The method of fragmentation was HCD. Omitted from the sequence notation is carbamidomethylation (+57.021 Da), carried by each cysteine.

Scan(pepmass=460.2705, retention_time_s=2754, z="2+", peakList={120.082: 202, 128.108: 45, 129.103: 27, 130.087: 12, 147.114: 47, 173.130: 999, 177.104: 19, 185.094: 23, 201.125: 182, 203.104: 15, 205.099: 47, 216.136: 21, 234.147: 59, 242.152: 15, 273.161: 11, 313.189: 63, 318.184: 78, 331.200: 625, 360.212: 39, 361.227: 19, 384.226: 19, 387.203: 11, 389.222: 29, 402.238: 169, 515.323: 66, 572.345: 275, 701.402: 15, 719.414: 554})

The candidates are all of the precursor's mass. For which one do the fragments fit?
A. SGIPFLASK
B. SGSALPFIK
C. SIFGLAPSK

The answer is C.

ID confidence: 0.99
Ions assigned:
* 120.082 = imm. F
* 129.103 = y1-18
* 130.087 = y1-17
* 147.114 = y1
* 173.130 = a2
* 177.104 = internal FG-28
* 185.094 = internal PS
* 201.125 = b2
* 205.099 = internal FG
* 216.136 = y2-18
* 234.147 = y2
* 242.152 = internal GLA
* 313.189 = y3-18
* 318.184 = internal IFG
* 331.200 = y3
* 360.212 = y7^2+
* 384.226 = y4-18
* 387.203 = b4-18
* 389.222 = internal FGLA
* 402.238 = y4
* 515.323 = y5
* 572.345 = y6
* 701.402 = y7-18
* 719.414 = y7